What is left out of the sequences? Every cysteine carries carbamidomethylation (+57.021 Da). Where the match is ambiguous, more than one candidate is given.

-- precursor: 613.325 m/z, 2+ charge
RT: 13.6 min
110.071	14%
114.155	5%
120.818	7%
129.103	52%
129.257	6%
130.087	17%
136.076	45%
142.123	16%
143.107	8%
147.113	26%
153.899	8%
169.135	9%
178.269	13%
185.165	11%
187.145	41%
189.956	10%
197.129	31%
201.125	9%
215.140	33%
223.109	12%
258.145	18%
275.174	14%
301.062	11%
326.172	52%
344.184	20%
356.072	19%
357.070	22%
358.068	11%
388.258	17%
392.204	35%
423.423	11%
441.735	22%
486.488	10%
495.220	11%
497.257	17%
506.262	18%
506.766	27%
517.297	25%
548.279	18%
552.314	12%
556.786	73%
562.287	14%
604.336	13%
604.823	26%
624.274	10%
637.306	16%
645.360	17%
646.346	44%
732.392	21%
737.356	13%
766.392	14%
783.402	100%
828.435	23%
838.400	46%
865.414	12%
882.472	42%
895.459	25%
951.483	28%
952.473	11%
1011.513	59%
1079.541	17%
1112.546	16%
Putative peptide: LTEVHEELQK
Confidence: 0.99
Mods: none
Elemental formula: C53H88N14O19
Monoisotopic mass: 1224.6350 Da
Intensity explained: 63%
Backbone bonds with an ion: 9 of 9
Source protein: Protein Hook homolog 1 (HOOK1, Q9UJC3)
Residues: 557-566
Neutral mass: 1224.635 Da
Peak assignments: 110.071 [imm H] | 129.103 [y1-H2O+] | 130.087 [y1-NH3+] | 147.113 [y1+] | 187.145 [a2+] | 197.129 [b2-H2O+] | 215.140 [b2+] | 258.145 [y2-NH3+] | 275.174 [y2+] | 326.172 [b3-H2O+] | 344.184 [b3+] | 388.258 [y3+] | 392.204 [y6++] | 441.735 [y7++] | 495.220 [int(EVHE)] | 497.257 [y8-H2O++] | 506.262 [y8++] | 517.297 [y4+] | 548.279 [y9-NH3++] | 556.786 [y9++] | 646.346 [y5+] | 783.402 [y6+] | 838.400 [b7+] | 882.472 [y7+] | 951.483 [b8+] | 1011.513 [y8+] | 1079.541 [b9+]

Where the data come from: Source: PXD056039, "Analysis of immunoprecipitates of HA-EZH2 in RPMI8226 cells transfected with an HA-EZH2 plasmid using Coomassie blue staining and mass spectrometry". Organism of origin: Homo sapiens. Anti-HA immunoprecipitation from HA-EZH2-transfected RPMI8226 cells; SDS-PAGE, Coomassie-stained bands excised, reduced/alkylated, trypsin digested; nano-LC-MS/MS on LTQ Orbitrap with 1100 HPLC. Sample details: strain: RPMI8226; material: myeloma cell line immunoprecipitate; genotype: transfected with HA-EZH2 plasmid; treatment: anti-HA immunoprecipitation (bait HA-EZH2); extract: anti-HA immunoprecipitate, SDS-PAGE gel band, trypsin digest. Peptides were generated by digestion with trypsin. Fragmentation was carried out by HCD, with LTQ Orbitrap as the instrument.